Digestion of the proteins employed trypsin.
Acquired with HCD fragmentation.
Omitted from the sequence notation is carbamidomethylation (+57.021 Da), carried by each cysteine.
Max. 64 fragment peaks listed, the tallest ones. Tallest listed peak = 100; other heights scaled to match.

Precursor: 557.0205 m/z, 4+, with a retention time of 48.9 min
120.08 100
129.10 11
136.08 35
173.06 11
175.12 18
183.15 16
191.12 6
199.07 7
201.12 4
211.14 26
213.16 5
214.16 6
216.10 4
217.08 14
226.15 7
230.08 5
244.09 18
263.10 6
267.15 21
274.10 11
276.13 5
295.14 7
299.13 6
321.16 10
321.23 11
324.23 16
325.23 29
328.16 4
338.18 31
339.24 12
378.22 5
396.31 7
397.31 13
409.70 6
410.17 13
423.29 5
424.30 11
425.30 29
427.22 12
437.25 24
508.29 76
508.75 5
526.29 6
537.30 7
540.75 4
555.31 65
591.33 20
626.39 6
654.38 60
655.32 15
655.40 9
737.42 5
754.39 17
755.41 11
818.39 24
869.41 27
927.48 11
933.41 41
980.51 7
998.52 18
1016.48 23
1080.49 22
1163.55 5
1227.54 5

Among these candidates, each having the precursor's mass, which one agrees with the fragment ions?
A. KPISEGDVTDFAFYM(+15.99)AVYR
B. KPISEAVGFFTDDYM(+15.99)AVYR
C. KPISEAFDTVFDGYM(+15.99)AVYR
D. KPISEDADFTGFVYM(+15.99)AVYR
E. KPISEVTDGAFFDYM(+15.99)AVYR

(E)

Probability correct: 99%
Assigned peaks: 120.08 (F immonium) | 136.08 (Y immonium) | 173.06 (internal-DG) | 175.12 (y1+) | 183.15 (internal-PI-CO) | 199.07 (internal-SE-H2O) | 201.12 (internal-IS) | 211.14 (internal-PI) | 217.08 (internal-SE) | 226.15 (b2+) | 244.09 (internal-DGA) | 263.10 (internal-FD) | 267.15 (internal-FF-CO) | 274.10 (internal-TDG) | 276.13 (internal-GAF) | 295.14 (internal-FF) | 321.16 (y2-NH3+) | 321.23 (b3-H2O+) | 328.16 (y5++) | 338.18 (y2+) | 339.24 (b3+) | 378.22 (b7++) | 409.70 (y6++) | 427.22 (b8-NH3++) | 437.25 (y3+) | 508.29 (y4+) | 508.75 (y8-CH4SO++) | 526.29 (internal-PISEV) | 537.30 (b5-H2O+) | 540.75 (y8++) | 555.31 (b5+) | 591.33 (y5-CH4SO+) | 626.39 (a6+) | 654.38 (b6+) | 655.32 (y5+) | 737.42 (b7-H2O+) | 754.39 (y6-CH4SO+) | 818.39 (y6+) | 869.41 (y7-CH4SO+) | 927.48 (b9+) | 933.41 (y7+) | 980.51 (b10-H2O+) | 998.52 (b10+) | 1016.48 (y8-CH4SO+) | 1080.49 (y8+) | 1163.55 (y9-CH4SO+) | 1227.54 (y9+)